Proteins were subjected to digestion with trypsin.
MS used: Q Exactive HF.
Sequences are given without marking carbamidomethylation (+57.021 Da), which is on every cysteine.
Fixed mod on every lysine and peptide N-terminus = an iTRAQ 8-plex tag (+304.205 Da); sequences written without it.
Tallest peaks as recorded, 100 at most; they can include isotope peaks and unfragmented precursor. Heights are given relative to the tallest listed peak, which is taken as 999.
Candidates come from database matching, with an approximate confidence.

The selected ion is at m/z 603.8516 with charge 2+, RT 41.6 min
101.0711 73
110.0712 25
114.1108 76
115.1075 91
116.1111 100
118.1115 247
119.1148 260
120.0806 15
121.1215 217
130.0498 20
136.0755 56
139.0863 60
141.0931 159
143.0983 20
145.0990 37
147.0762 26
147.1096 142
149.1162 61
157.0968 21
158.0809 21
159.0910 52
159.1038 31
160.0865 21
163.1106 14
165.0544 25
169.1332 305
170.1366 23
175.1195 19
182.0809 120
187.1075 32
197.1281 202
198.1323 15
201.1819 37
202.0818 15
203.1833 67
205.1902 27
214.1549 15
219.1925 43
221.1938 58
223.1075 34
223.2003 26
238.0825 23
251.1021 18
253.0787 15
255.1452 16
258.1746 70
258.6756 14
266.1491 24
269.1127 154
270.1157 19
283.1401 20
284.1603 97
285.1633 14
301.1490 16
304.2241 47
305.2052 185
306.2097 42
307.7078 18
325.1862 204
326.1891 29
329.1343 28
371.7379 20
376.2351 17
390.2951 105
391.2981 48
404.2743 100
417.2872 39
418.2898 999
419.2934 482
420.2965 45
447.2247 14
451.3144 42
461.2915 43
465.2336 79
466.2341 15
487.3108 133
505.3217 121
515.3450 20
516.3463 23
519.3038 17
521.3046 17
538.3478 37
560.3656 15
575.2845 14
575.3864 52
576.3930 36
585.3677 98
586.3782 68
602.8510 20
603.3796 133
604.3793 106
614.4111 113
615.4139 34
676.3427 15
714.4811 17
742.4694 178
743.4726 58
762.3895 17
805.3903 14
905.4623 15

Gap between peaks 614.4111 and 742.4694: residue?
gap=128.0583; residue=glutamine (Q); residue mass=128.0586

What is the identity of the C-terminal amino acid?
Y, tyrosine.

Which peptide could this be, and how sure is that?
IPVQPVSY (0.99)

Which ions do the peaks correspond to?
imm. Q: 101.07
tag reporter: 114.11
tag reporter: 115.11
tag reporter: 116.11
tag reporter: 118.11
tag reporter: 119.11
tag reporter: 121.12
imm. Y: 136.08
y(1): 182.08
y(2)-H2O: 251.10
int. PVS-H2O: 266.15
y(2): 269.11
y(2) 13C: 270.12
int. PVS: 284.16
int. PVS 13C: 285.16
int. PVQ: 325.19
int. PVQ 13C: 326.19
a(1): 390.30
a(1) 13C: 391.30
b(1): 418.29
b(1) 13C: 419.29
b(1) 13C2: 420.30
y(4)-H2O: 447.22
y(4): 465.23
y(4) 13C: 466.23
b(2): 515.35
int. PVQPV: 521.30
y(5)-H2O: 575.28
b(3): 614.41
b(3) 13C: 615.41
b(4): 742.47
b(4) 13C: 743.47

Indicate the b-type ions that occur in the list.
b1, b2, b3 and b4.

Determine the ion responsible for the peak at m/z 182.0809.
m/z 182.0809 = y(1); the last residue (Y), charge 1+.